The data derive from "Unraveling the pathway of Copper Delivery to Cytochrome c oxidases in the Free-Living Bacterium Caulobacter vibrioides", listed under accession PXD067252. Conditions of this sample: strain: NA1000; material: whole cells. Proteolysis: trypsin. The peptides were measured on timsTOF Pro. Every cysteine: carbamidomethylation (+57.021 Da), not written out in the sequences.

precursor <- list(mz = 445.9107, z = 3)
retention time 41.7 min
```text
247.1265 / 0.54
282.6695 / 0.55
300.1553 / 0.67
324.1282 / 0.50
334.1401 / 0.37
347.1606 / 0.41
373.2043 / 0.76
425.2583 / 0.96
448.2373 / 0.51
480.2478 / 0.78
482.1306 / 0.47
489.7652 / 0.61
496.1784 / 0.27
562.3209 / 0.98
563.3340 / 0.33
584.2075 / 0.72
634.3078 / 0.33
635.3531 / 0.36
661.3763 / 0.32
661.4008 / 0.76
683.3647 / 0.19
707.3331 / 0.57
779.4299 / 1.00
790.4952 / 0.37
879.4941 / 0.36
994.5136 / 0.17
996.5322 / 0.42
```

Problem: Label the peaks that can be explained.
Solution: 425.2583 -> y3, 562.3209 -> y4, 661.4008 -> y5, 879.4941 -> y7, 994.5136 -> y8, 300.1553 -> internal-IDA, 334.1401 -> internal-DAF

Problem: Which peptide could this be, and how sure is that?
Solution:
1) DLIDAFVHHLR [near certain]

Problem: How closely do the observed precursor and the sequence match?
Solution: m/z calculated: 445.9104. Resulting error: +0.6 ppm.

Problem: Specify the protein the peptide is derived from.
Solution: Beta-xylosidase II (xynB2, A0A0H3C931), residues 135 to 145.